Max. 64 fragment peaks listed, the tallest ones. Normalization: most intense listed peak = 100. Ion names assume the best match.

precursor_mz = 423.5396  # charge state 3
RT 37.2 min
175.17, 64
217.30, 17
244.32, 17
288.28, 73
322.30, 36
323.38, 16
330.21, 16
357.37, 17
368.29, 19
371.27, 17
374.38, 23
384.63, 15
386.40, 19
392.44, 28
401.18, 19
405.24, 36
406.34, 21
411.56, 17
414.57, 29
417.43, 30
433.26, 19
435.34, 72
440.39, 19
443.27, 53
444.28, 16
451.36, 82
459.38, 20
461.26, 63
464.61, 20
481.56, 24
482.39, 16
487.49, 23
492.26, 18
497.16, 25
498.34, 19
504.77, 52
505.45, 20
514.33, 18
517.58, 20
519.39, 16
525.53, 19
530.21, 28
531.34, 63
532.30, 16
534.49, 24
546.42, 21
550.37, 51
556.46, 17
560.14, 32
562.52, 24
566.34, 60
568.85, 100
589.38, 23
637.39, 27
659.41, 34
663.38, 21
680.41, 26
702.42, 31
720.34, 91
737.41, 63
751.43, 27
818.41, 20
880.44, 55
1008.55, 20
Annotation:
mz,ion
175.17,y(1) +R
288.28,y(2) +L
451.36,y(3) +Y
566.34,y(4) +D
680.41,y(5) +N
737.41,y(6) +G
505.45,y(9)++ +NSA
461.26,b(4)
589.38,b(6) +AG
818.41,b(8) +ND
663.38,y(5)-NH3
443.27,b(4)-H2O
514.33,b(5)-H2O
433.26,y(3)-H2O or a(4)
Shortlist: {"KMNSAGNDYLR": 0.99}
Theoretical neutral mass: 1267.5979 Da
Backbone bonds with an ion: 8 of 10
Source protein: Secretogranin-2 (SCG2, A0A6J0TRH9)
Residues: 322-332
Neutral mass: 1267.597 Da
Order not shown by the fragments: K1-M2, N3-S4

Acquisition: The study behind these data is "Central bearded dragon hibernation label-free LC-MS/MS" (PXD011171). Sample origin: Pogona vitticeps. The digestion used trypsin. Instrument for these spectra: Orbitrap Fusion Lumos. The fragment scans are low resolution (about ±0.5 m/z).